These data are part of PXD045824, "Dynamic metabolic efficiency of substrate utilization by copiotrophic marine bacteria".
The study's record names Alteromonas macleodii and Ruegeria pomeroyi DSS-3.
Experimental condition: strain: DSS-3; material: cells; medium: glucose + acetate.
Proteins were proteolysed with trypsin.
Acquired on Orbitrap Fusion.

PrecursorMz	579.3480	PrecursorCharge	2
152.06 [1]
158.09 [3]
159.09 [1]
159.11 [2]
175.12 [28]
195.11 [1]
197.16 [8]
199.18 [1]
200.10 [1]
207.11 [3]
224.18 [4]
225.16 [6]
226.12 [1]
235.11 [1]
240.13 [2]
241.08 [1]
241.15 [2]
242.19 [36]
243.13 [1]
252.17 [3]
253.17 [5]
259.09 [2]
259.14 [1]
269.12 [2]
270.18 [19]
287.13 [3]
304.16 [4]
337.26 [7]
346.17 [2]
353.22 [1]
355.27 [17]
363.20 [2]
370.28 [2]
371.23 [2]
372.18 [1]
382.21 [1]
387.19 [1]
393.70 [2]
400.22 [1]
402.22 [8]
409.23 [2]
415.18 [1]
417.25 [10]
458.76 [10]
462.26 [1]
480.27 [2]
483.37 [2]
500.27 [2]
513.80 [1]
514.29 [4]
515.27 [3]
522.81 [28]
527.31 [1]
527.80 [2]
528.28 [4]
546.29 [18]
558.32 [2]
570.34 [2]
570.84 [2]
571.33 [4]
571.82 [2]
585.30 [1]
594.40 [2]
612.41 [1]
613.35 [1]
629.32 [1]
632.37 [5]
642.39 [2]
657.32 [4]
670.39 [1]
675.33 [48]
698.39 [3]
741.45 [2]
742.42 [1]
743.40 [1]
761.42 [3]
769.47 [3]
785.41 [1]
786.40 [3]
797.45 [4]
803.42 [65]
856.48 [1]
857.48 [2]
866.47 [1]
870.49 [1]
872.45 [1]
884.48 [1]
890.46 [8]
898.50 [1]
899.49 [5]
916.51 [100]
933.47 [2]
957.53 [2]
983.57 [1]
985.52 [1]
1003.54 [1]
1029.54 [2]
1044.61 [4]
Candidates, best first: {"LKLKEEIER": "99%"}
Mods: none
Elemental formula: C51H92N14O16
Calculated mass: 1156.6816 Da
Precursor mass error: -0.1 ppm
Backbone bonds with an ion: 8 of 8
Order taken from the database: none
Explained peaks: 158.09 y1-NH3, 175.12 y1, 224.18 b2-H2O, 225.16 b2-NH3, 241.08 int. EE-H2O, 242.19 b2, 243.13 int. EI, 259.09 int. EE, 287.13 y2-NH3, 304.16 y2, 337.26 b3-H2O, 355.27 b3, 370.28 int. KLK, 371.23 b6^2, 372.18 int. EEI, 387.19 int. KEE, 393.70 y6-NH3^2, 400.22 y3-NH3, 402.22 y6^2, 417.25 y3, 458.76 y7^2, 483.37 b4, 500.27 int. LKEE, 513.80 y8-H2O^2, 514.29 y8-NH3^2, 522.81 y8^2, 528.28 y4-H2O, 546.29 y4, 570.34 precursor-H2O^2, 570.84 precursor-NH3^2, 594.40 b5-H2O, 612.41 b5, 657.32 y5-H2O, 675.33 y5, 741.45 b6, 785.41 y6-H2O, 786.40 y6-NH3, 803.42 y6, 898.50 y7-H2O, 899.49 y7-NH3, 916.51 y7, 983.57 b8, 1044.61 y8
Apparently also in the isolation window: LREEGLVSTR, 2+, precursor 580.32. Ions: 363.20 y3, 462.26 y4, 585.30 b5, 632.37 y6, 698.39 b6, 761.42 y7, 797.45 b7, 884.48 b8, 890.46 y8